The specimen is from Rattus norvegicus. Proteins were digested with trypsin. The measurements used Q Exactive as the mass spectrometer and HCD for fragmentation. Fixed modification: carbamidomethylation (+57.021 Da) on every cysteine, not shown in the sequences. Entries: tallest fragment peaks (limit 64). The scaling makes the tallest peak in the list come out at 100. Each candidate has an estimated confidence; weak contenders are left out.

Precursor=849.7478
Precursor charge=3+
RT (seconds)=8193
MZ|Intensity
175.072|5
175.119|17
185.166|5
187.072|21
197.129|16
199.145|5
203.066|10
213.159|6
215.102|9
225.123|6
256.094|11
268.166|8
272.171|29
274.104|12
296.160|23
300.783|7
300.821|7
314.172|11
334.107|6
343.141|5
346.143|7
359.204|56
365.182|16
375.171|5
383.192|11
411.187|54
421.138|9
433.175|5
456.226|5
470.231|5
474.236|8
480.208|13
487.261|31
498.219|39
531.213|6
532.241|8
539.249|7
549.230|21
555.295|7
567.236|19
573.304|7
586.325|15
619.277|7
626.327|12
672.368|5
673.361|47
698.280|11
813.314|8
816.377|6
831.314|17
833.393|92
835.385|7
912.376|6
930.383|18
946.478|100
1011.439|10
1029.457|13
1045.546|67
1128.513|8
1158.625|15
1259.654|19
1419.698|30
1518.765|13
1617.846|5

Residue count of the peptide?
Its length is 23 residues.

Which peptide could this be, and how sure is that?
{"[Gln->pyro-Glu]-QLADSSMDVVVCTLVLCSVQSPR": "99%"}

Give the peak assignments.
175.12 [y1], 272.17 [y2], 359.20 [y3], 487.26 [y4], 586.33 [y5], 673.36 [y6], 833.39 [y7], 946.48 [y8], 1045.55 [y9], 1158.63 [y10], 1419.70 [y12], 1518.77 [y13], 1617.85 [y14], 225.12 [b2], 296.16 [b3], 411.19 [b4], 498.22 [b5], 831.31 [b8], 930.38 [b9], 1029.46 [b10], 1128.51 [b11], 470.23 [y4-17], 816.38 [y7-17], 480.21 [b5-18], 567.24 [b6-18], 698.28 [b7-18], 813.31 [b8-18], 912.38 [b9-18], 1011.44 [b10-18], 197.13 [a2], 268.17 [a3], 383.19 [a4], 175.07 [internal SS], 185.17 [internal LV-28], 187.07 [internal AD], 199.15 [internal VV], 203.07 [internal DS], 213.16 [internal LV], 215.10 [internal DV], 256.09 [internal ADS-18], 274.10 [internal ADS], 314.17 [internal DVV], 334.11 [internal SMD], 346.14 [internal MDV], 375.17 [internal CTL], 421.14 [internal DSSM], 433.18 [internal SMDV], 474.24 [internal VCTL]

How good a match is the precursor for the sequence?
Error +1.4 ppm vs. calculated m/z 849.7466.

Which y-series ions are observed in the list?
y1, y2, y3, y4, y5, y6, y7, y8, y9, y10, y12, y13 and y14.

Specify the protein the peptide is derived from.
Thiol S-methyltransferase TMT1B (Tmt1b, Q562C4), residues 132 to 154.

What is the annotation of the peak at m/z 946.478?
m/z 946.478 represents y8, namely the last 8 residues (LCSVQSPR), charge 1+.